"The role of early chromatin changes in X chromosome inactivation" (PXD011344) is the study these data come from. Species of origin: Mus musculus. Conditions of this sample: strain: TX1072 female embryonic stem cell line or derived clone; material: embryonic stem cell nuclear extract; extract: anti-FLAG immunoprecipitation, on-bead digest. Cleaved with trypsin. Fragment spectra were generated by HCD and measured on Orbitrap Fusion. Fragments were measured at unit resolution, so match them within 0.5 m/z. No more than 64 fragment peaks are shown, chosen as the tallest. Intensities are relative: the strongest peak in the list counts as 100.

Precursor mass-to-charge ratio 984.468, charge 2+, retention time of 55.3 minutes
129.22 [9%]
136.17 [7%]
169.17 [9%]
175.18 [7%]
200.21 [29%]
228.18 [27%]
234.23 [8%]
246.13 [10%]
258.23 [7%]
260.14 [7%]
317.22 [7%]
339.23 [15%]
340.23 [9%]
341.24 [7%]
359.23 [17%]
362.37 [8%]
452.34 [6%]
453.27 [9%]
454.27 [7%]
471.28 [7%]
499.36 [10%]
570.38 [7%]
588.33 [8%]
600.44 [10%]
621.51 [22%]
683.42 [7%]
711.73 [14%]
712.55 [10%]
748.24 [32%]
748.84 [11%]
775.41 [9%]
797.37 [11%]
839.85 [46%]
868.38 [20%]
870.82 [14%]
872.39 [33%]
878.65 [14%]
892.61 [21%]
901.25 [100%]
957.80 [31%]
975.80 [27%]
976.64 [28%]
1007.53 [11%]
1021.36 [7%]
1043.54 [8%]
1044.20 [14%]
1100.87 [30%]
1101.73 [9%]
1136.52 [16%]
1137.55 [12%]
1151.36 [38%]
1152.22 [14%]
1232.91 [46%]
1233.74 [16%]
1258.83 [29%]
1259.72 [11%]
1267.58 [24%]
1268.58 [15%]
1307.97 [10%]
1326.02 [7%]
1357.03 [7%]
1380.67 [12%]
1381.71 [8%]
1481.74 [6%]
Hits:
* NLMQTLMEDYETHKSK: 0.99
PTMs: none | Molecular formula: C83H134N22O29S2 | Intensity explained: 29% | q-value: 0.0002 | Taxon: Mus musculus
Peak identities:
129.22,y1-H2O
136.17,immonium Y
200.21,a2
228.18,b2
234.23,y2
359.23,b3
362.37,y3
499.36,y4
570.38,b5-H2O
588.33,b5
600.44,y5
683.42,b6-H2O
892.61,y7
975.80,precursor-H2O++
1007.53,y8
1136.52,y9
1137.55,y9 isotope
1267.58,y10
1268.58,y10 isotope
1380.67,y11
1381.71,y11 isotope
1481.74,y12